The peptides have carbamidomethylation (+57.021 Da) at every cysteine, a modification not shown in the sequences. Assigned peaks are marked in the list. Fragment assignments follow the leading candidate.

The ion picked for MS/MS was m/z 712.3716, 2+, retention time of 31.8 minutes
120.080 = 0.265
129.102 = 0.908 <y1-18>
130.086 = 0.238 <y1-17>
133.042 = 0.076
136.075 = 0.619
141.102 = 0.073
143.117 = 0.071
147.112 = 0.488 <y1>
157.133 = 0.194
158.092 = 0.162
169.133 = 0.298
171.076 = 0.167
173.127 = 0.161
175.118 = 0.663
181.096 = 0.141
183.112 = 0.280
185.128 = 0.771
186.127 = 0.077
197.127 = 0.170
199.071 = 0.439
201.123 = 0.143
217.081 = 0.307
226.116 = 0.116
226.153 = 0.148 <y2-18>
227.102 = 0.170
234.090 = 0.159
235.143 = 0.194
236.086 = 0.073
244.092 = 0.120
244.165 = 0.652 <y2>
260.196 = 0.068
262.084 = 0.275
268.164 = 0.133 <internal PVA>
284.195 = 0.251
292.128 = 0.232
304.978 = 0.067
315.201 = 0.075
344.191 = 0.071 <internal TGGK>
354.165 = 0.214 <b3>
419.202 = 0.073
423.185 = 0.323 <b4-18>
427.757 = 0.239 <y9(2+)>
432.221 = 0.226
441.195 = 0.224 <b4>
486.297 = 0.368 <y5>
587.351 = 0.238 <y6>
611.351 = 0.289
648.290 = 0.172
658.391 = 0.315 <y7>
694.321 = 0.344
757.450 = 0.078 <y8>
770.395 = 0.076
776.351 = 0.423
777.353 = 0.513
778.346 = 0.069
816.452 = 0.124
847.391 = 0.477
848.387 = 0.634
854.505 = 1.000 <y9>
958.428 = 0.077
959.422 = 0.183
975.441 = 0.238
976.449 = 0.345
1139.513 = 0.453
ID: (-17.03)-QELSEPVATGGKPK
P(correct): 99%
Modifications: cyclisation to pyroglutamate on the N-terminus
Elemental formula: C62H102N16O22
Calculated mass: 1422.7355 Da
Mass error: -4.8 ppm
Share of listed intensity explained: 33%
Cleavages seen: 9 of 13
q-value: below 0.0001
Source protein: Protein FAM193B (Fam193b, Q3U2K0)
Taxon: Mus musculus
Order not shown by the fragments: Q1-L3, G10-K12

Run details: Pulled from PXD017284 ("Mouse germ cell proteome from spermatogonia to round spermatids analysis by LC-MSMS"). This one is from Mus musculus. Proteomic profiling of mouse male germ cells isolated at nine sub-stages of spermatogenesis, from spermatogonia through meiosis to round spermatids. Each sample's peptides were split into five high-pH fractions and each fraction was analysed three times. Sample conditions: material: male germ cells; fraction: fraction 1. Protein cleavage by trypsin. The fragmentation method was HCD, and the measurements were made on Q Exactive HF.